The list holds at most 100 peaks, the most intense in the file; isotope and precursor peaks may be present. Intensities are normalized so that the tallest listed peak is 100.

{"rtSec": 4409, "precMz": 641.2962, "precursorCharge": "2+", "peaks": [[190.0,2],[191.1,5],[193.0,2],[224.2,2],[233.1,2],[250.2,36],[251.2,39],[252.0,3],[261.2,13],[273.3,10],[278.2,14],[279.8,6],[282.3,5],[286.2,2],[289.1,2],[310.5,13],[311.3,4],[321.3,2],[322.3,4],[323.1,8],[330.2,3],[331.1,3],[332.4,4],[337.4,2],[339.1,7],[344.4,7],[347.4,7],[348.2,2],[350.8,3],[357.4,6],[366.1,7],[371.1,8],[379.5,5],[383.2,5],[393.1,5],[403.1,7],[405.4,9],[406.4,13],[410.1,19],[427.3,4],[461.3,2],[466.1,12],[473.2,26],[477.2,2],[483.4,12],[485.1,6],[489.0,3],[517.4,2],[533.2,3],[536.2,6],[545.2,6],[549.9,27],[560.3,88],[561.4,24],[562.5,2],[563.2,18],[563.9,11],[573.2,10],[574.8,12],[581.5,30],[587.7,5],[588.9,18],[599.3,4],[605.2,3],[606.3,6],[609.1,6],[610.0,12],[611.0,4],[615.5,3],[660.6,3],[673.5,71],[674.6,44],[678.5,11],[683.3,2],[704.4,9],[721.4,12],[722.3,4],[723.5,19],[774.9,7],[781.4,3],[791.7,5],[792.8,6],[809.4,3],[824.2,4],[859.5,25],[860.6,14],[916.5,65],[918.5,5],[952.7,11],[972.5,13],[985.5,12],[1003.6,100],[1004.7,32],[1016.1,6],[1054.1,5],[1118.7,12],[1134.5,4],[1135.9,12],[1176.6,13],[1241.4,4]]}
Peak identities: 473.2: y3+ +YYK, 560.3: y4+ +S, 673.5: y5+ +I, 859.5: y6+ +W, 916.5: y7+ +G, 1003.6: y8+ +S, 366.1: b3+ +N(deam)YS, 809.4: b7+, 972.5: b8+ +Y, 985.5: y8-H2O+, 261.2: b2-H2O+, 704.4: b6-H2O+, 251.2: a2+, 781.4: a7+, 561.4: y4+ 13C, 860.6: y6+ 13C, 1004.7: y8+ 13C
Suggested sequence: N(deam)YSGWISYYK
Match probability: 80%
Other contenders: none found
Precursor neutral mass: 1280.578 Da

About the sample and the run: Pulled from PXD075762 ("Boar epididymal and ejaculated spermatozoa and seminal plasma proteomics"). Biological source: Sus scrofa domesticus. SDS protein extraction, SDS-PAGE (4-20%) cut into 20 bands, in-gel digestion, C18 zip-tip cleanup; nanoLC (PepMap C18 50 cm, 90 min gradient) on LTQ Orbitrap Velos, positive DDA top-20 CID. The digestion used trypsin. Spectra were acquired by CID fragmentation; the instrument was LTQ Orbitrap Velos. Low-resolution MS/MS; allow 0.5 m/z on fragment masses.